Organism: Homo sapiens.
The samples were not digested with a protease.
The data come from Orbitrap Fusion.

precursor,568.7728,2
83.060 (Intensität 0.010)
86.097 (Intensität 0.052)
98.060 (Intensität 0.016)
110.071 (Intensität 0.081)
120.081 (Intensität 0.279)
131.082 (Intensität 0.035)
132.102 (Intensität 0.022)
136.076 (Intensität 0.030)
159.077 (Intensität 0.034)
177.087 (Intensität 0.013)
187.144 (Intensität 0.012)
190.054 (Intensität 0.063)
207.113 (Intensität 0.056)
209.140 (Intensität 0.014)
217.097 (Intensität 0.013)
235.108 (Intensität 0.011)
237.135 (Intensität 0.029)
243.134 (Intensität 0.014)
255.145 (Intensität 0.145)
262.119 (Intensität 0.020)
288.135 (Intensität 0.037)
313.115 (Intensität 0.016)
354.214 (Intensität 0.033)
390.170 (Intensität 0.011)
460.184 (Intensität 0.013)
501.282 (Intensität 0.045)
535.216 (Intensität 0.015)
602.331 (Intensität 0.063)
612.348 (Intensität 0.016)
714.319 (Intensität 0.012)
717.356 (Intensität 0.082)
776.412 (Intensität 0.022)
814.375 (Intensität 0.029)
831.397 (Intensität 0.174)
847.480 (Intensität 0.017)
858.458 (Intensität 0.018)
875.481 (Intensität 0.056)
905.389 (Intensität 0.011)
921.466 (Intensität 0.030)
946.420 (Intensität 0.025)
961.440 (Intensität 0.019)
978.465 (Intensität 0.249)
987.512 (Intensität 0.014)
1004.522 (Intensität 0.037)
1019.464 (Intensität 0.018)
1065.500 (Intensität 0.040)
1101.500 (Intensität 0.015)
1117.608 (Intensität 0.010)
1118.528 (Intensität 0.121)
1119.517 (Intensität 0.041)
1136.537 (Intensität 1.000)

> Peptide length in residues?
The peptide is 10 residues long.

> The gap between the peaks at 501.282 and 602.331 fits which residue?
The step is 101.049; threonine (T) has residue mass 101.048 and matches it.

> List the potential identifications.
ASFNDTFVHV
Posterior probability: 99%

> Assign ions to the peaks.
y2 +HV = 255.145, y3 +V = 354.214, y4 +F = 501.282, y5 +T = 602.331, y6 +D = 717.356, y7 +N = 831.397, y8 +F = 978.465, y9 +S = 1065.500, b2 +AS = 159.077, b5 +FND = 535.216, b9 = 1019.464, y2-H2O = 237.135, y7-NH3 = 814.375, y8-NH3 = 961.440, b3-H2O = 288.135, a2 = 131.082, precursor = 1136.537, int(SF-CO) = 207.113, int(SF-H2O) = 217.097, int(SF) = 235.108, int(FN) = 262.119, imm(H) = 110.071, imm(F) = 120.081